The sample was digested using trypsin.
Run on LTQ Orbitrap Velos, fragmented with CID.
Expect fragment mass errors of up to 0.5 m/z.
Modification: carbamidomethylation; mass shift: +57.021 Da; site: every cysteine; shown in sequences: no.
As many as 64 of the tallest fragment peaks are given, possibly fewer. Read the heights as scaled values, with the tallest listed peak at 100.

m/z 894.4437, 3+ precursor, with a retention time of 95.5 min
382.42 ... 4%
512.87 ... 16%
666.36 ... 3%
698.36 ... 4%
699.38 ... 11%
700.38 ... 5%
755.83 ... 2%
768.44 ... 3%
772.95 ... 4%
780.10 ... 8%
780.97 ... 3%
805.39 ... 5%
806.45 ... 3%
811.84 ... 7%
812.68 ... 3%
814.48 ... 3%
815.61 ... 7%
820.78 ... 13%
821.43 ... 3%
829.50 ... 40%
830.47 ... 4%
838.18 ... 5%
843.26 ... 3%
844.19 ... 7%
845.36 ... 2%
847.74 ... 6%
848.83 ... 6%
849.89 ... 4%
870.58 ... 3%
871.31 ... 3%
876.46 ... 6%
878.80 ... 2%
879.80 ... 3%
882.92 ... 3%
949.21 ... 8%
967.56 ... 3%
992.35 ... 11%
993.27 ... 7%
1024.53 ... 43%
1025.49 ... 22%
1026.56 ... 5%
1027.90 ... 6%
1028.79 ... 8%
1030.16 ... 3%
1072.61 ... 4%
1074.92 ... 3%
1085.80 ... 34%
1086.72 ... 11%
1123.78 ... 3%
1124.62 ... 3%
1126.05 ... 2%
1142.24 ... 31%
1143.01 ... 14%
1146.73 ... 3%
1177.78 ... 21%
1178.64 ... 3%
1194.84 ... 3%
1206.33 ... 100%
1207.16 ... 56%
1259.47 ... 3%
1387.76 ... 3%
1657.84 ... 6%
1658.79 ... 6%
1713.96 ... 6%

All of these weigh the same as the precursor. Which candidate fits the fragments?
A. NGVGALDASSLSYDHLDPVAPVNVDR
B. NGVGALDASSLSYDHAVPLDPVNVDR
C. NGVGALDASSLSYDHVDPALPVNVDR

B, namely NGVGALDASSLSYDHAVPLDPVNVDR. Ion types: b and y; matched: 15 for A, 22 for B and 16 for C.

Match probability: 0.99
Peaks accounted for:
512.87	y9++
666.36	y12++
698.36	b8
699.38	y6
700.38	y6 13C
768.44	b9-NH3
780.10	b16++
805.39	y14++
814.48	y7
820.78	b17-H2O++ or b17-NH3++
829.50	b17++
848.83	y15++
949.21	y17++
967.56	b11-H2O
992.35	b20++ or y18++
1024.53	y9
1025.49	y9 13C
1072.61	b12
1085.80	y20++
1123.78	y10
1124.62	y10 13C
1142.24	y21++
1177.78	y22++
1194.84	y11
1206.33	y23++
1657.84	b17
1658.79	b17 13C